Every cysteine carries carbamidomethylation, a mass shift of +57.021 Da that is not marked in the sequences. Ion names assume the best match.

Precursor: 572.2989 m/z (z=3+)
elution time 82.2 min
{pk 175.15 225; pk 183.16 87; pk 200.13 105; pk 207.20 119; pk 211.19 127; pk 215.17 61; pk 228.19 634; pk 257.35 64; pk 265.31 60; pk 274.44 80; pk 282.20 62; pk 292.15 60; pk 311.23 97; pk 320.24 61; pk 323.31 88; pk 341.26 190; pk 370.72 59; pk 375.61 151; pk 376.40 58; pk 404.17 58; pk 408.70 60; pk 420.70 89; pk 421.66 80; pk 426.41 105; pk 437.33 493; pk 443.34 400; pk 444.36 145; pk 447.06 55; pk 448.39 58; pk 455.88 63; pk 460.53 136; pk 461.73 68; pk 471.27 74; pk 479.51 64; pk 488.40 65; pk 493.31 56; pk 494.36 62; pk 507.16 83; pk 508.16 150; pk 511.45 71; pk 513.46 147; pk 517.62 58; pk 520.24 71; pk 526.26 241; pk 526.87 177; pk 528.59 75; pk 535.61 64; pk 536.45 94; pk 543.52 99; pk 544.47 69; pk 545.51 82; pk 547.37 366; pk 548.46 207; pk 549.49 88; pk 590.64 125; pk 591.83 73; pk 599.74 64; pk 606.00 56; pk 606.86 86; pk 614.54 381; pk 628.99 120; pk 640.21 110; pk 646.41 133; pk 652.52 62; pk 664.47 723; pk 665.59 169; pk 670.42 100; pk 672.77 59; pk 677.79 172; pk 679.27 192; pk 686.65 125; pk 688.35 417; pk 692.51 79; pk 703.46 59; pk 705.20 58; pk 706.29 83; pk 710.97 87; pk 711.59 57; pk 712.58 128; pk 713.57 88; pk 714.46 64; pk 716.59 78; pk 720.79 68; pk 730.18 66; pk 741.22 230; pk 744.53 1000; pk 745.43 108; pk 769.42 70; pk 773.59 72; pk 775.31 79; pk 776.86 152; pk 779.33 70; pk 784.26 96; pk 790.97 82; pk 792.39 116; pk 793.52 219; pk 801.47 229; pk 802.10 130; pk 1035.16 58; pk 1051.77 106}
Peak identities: {"y12++": 744.53, "y5+": 664.47, "b2+": 228.19, "y3+": 437.33, "y10++": 614.54, "y4-H2O+": 547.37, "b9++": 526.26, "y13++": 801.47, "y1+": 175.15, "y6+": 793.52, "b3+": 341.26, "y5+ iso1": 665.59, "y5-H2O+": 646.41, "b12-H2O++ or b6+": 712.58, "b2-NH3+": 211.19, "b11++": 640.21, "a2+": 200.13, "b3-H2O+": 323.31, "b4-NH3+": 471.27, "b4+": 488.40}
Rank 1: INLFDSPLEVQYVR with a sodium ion in place of a proton (+21.982 Da); the site is not settled
P(correct): 0.90

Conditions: The sample originates from Ovis aries. Sample details: strain: Ile-de-France; material: granulosa cells from preovulatory follicles; fraction: gel band 3. The proteins underwent trypsin digestion. Mass spectrometer used: LTQ Orbitrap Velos. MS2 resolution: low (0.5 m/z tolerance).